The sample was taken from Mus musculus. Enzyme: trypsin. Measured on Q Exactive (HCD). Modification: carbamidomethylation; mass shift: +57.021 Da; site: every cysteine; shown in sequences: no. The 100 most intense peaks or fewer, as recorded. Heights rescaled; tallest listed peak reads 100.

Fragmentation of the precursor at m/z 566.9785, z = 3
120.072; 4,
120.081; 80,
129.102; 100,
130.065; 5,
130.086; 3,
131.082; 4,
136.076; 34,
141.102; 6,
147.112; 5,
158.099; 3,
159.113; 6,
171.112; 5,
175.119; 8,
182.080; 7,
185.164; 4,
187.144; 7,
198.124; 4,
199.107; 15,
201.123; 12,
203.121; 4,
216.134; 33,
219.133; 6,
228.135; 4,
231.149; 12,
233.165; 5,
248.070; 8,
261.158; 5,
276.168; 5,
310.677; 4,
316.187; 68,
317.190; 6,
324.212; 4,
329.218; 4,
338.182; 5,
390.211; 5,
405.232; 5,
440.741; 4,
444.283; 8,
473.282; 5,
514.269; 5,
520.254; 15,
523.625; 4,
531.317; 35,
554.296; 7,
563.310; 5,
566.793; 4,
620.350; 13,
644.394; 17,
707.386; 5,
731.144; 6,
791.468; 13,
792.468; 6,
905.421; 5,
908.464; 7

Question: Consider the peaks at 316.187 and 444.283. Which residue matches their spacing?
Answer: The difference is 128.096, which corresponds to lysine (K), residue mass 128.095.

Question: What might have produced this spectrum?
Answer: KFFNK(+114.04)EFLSKPTV
How sure: 99%
Other candidates: n/a

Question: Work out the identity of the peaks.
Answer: 219.133 y2 +TV | 316.187 y3 +P | 444.283 y4 +K | 531.317 y5 +S | 644.394 y6 +L | 791.468 y7 +F | 276.168 b2 +KF | 390.211 b5(2+) +FNK(+114.04) | 908.464 b6 +E | 201.123 y2-H2O | 405.232 b3-H2O | 203.121 b3-H2O(2+) | 520.254 b4-NH3 | 171.112 internal-PT-CO | 198.124 internal-SK-H2O | 199.107 internal-PT | 216.134 internal-SK | 233.165 internal-FL-CO | 261.158 internal-FL | 329.218 internal-LSK | 120.081 immonium F | 317.190 y3 isotope | 792.468 y7 isotope

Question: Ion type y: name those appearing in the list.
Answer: y2, y3, y4, y5, y6 and y7.

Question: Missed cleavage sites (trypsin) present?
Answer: 1 left uncut: after K1.